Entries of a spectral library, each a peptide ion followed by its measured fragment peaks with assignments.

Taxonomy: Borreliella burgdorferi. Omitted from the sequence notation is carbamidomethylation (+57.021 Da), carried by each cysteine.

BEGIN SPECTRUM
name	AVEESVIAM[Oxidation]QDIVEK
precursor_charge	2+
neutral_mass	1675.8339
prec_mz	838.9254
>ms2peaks
120.081 ... 15,
129.102 ... 39 <y1-H2O>,
130.087 ... 15 <y1-NH3>,
143.118 ... 94 <a2>,
147.113 ... 33 <y1>,
171.113 ... 94 <b2>,
201.124 ... 14 <internal VE-CO>,
229.119 ... 26 <internal VE>,
240.135 ... 23,
241.082 ... 21 <internal EE-H2O>,
242.150 ... 14,
258.145 ... 33 <y2-H2O>,
259.093 ... 46 <internal EE>,
262.119 ... 52,
276.155 ... 20 <y2>,
276.168 ... 37,
298.141 ... 18,
300.156 ... 44 <b3>,
310.104 ... 20,
328.115 ... 45 <internal EES-H2O>,
339.204 ... 26,
346.125 ... 24 <internal EES>,
357.178 ... 12 <internal QDI>,
358.162 ... 13 <internal VEE>,
369.178 ... 17,
375.225 ... 45 <y3>,
381.178 ... 14,
391.129 ... 18 <internal M[Oxidation]QD>,
409.173 ... 19,
427.183 ... 29,
429.199 ... 22 <b4>,
462.167 ... 29 <internal AM[Oxidation]QD>,
468.247 ... 19,
488.309 ... 28 <y4>,
498.221 ... 44 <b5-H2O>,
504.213 ... 13 <internal M[Oxidation]QDI>,
511.252 ... 15,
516.232 ... 22 <b5>,
575.251 ... 33,
597.290 ... 25 <b6-H2O>,
603.337 ... 22 <y5>,
615.300 ... 12 <b6>,
659.338 ... 18,
674.319 ... 17,
688.335 ... 13,
714.369 ... 13 <y6-NH3>,
731.396 ... 24 <y6>,
787.405 ... 12,
814.433 ... 32 <y7-CH4SO>,
850.392 ... 33,
878.430 ... 33 <y7>,
885.469 ... 81 <y8-CH4SO>,
949.468 ... 100 <y8>,
979.434 ... 36,
998.554 ... 76 <y9-CH4SO>,
1062.552 ... 94 <y9>,
1097.623 ... 23 <y10-CH4SO>,
1107.532 ... 20,
1161.619 ... 25 <y10>,
1184.654 ... 29 <y11-CH4SO>,
1236.404 ... 12,
1248.651 ... 30 <y11>,
1313.695 ... 13 <y12-CH4SO>,
1317.666 ... 65
END SPECTRUM
Confidence: 0.99

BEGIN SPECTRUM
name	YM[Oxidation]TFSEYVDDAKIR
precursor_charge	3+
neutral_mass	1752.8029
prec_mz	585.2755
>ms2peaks
102.055 ... 6 <Imm-E>,
120.081 ... 15 <Imm-F>,
129.102 ... 29,
130.086 ... 4,
136.076 ... 100 <Imm-Y>,
147.113 ... 8,
175.119 ... 14 <y1>,
178.210 ... 6,
187.144 ... 12,
189.087 ... 4 <internal SE-CO>,
199.181 ... 5,
215.139 ... 6,
217.082 ... 8 <internal SE>,
219.113 ... 10,
221.129 ... 32 <internal TF-CO>,
230.082 ... 72,
235.145 ... 4,
244.171 ... 7 <y4(2+)>,
247.108 ... 7 <b2-CH4SO>,
249.091 ... 6 <internal M[Oxidation]T>,
249.124 ... 12 <internal TF>,
260.197 ... 5,
265.119 ... 6,
288.204 ... 8 <y2>,
301.685 ... 5 <y5(2+)>,
311.107 ... 16 <b2>,
318.146 ... 5 <internal TFS-H2O>,
336.156 ... 4 <internal TFS>,
346.141 ... 5,
359.199 ... 7 <y6(2+)>,
380.146 ... 6 <internal SEY>,
394.144 ... 5 <b3-H2O>,
408.734 ... 4 <y7(2+)>,
412.155 ... 5 <b3>,
416.299 ... 9 <y3>,
447.188 ... 5,
487.337 ... 31 <y4>,
490.266 ... 11 <y8(2+)>,
545.782 ... 4 <y9-H2O(2+)>,
554.787 ... 5 <y9(2+)>,
557.270 ... 5,
598.303 ... 18 <y10(2+)>,
602.364 ... 31 <y5>,
664.320 ... 4,
671.838 ... 6 <y11(2+)>,
699.380 ... 5 <y6-H2O>,
700.369 ... 5 <y6-NH3>,
711.299 ... 7 <b6-CH4SO>,
713.354 ... 5 <y12-H2O(2+)>,
717.391 ... 90 <y6>,
722.361 ... 9 <y12(2+)>,
757.288 ... 7 <b6-H2O>,
775.299 ... 6 <b6>,
816.459 ... 55 <y7>,
848.438 ... 7,
856.354 ... 4,
874.363 ... 6 <b7-CH4SO>,
884.465 ... 5,
947.505 ... 7,
979.523 ... 44 <y8>,
1108.565 ... 20 <y9>,
1177.585 ... 4 <y10-H2O>,
1195.597 ... 49 <y10>,
1342.666 ... 6 <y11>
END SPECTRUM
Confidence: 0.99

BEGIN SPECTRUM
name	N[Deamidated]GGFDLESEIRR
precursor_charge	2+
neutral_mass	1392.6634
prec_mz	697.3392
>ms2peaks
110.071 ... 9,
112.087 ... 5 <Imm-R-NH3>,
120.081 ... 20 <Imm-F>,
129.102 ... 25,
130.086 ... 4,
136.076 ... 5,
147.113 ... 7,
173.056 ... 5 <b2>,
175.119 ... 28 <y1>,
177.102 ... 3,
187.144 ... 10,
201.123 ... 4,
212.103 ... 5,
215.139 ... 5,
221.103 ... 5,
230.077 ... 12 <b3>,
249.098 ... 7,
263.103 ... 5 <internal FD>,
267.109 ... 10,
272.124 ... 7,
320.125 ... 6 <internal GFD>,
325.187 ... 3,
330.694 ... 10,
343.198 ... 3,
349.151 ... 7 <a4>,
369.214 ... 5,
377.147 ... 7 <b4>,
427.279 ... 4 <y3-NH3>,
444.305 ... 5 <y3>,
446.167 ... 4,
451.757 ... 55 <y7(2+)>,
474.163 ... 5 <b5-H2O>,
492.173 ... 7 <b5>,
509.272 ... 7 <y8(2+)>,
556.321 ... 4 <y4-NH3>,
562.280 ... 5,
600.349 ... 4,
611.316 ... 4 <y10(2+)>,
630.822 ... 5 <y11-H2O(2+)>,
639.827 ... 100 <y11(2+)>,
643.354 ... 21 <y5-NH3>,
660.380 ... 10 <y5>,
674.828 ... 5,
675.339 ... 3,
679.823 ... 4,
688.335 ... 8 <parent-H2O(2+)>,
688.829 ... 32 <parent-NH3(2+)>,
746.405 ... 4,
772.396 ... 20 <y6-NH3>,
789.423 ... 5 <y6>,
885.479 ... 12 <y7-NH3>,
909.419 ... 3,
957.500 ... 3,
981.463 ... 7,
1000.507 ... 17 <y8-NH3>,
1014.487 ... 8,
1017.532 ... 4 <y8>,
1104.542 ... 4,
1122.551 ... 4,
1125.705 ... 3,
1126.711 ... 9,
1151.544 ... 5,
1219.562 ... 8 <b11>,
1237.571 ... 9
END SPECTRUM
Confidence: 0.99